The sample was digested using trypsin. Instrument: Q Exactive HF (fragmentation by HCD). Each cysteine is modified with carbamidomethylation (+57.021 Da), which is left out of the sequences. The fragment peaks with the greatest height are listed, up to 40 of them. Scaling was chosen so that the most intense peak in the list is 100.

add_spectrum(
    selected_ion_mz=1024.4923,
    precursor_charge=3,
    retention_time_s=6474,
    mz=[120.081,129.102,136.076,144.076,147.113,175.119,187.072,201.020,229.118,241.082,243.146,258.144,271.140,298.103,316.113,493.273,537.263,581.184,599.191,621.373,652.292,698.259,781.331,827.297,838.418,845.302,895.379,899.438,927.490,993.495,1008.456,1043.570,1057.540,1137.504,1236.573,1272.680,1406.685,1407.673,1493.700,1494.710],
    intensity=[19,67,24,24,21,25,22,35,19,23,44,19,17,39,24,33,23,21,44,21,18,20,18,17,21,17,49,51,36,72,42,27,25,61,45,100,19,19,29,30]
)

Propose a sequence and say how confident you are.
EGEEGDVEIKPPQAVSGLVELNEDNFEK
Conf.: 99%
Could also be: none

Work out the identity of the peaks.
- imm. F, 120.081
- y1-18, 129.102
- y1, 147.113
- b2, 187.072
- VE internal, 229.118
- y2-18, 258.144
- b3-18, 298.103
- b3, 316.113
- PPQAV internal, 493.273
- y4, 537.263
- b6-18, 599.191
- y5, 652.292
- b7-18, 698.259
- y6, 781.331
- b8-18, 827.297
- b8, 845.302
- y7, 895.379
- y18^2+, 993.495
- y8, 1008.456
- y19^2+, 1057.540
- y9, 1137.504
- y10, 1236.573
- y12, 1406.685
- y13, 1493.700
- y13 isotope, 1494.710

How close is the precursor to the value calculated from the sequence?
Against the calculated m/z of 1024.4946, the error is -2.2 ppm.

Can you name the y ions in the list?
y1, y4, y5, y6, y7, y8, y9, y10, y12, y13, y18 and y19.